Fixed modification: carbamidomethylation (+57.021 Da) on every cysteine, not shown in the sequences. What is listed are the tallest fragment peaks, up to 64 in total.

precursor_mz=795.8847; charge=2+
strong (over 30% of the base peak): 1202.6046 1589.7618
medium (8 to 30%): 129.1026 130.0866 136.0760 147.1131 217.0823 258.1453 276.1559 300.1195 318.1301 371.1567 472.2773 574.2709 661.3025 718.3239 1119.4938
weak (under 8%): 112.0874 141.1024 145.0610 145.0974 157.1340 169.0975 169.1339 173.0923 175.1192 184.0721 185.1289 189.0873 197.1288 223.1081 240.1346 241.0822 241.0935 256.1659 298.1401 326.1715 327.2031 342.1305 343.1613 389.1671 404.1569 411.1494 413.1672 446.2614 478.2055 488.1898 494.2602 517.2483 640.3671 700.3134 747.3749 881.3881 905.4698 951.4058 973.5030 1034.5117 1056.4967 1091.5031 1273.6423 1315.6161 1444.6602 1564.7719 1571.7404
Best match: none found
Precursor neutral mass: 1589.755 Da

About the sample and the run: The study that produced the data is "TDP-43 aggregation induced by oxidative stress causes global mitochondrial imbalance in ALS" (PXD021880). Sampled organism(s): Mus musculus. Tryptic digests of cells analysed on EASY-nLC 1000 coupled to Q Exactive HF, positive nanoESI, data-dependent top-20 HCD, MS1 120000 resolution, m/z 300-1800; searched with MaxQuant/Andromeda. Digested with trypsin. The instrument in this experiment was Q Exactive HF. Charge deconvolution was applied to those fragments whose charge was readable.